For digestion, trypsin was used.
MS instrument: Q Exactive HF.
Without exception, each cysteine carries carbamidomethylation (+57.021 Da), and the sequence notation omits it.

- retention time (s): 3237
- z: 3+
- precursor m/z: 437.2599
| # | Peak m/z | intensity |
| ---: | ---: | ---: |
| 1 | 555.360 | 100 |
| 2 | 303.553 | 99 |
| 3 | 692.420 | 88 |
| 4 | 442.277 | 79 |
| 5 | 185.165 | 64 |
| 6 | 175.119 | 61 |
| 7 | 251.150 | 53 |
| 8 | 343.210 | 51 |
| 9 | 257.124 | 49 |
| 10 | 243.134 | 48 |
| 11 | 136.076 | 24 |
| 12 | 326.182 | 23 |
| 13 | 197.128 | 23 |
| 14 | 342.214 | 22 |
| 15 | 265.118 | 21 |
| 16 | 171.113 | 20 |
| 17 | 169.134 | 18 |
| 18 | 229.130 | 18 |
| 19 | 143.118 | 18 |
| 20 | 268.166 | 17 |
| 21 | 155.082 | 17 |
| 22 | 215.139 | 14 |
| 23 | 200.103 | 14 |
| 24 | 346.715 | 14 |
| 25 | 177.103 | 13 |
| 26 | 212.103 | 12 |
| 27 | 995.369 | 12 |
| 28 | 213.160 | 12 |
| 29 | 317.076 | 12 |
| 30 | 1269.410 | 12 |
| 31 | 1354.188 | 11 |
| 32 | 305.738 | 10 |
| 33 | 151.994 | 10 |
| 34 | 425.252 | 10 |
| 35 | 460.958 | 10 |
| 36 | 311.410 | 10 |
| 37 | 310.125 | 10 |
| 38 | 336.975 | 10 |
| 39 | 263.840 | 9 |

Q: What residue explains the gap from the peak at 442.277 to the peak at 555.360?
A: Peak-to-peak difference 113.083; matches leucine or isoleucine (L/I), residue mass 113.084.

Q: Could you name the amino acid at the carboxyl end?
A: Arginine (R).

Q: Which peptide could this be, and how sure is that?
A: VLEYLHLVPAR (99%)

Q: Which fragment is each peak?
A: 136.08: Y immonium, 169.13: internal-VP-CO, 175.12: y1+, 185.17: a2+, 197.13: internal-VP, 213.16: b2+, 215.14: internal-LE-CO, 229.13: y2-NH3+, 243.13: internal-LE, 251.15: internal-LH, 268.17: internal-VPA, 326.18: y3-NH3+, 343.21: y3+, 346.72: y6++, 425.25: y4-NH3+, 442.28: y4+, 555.36: y5+, 692.42: y6+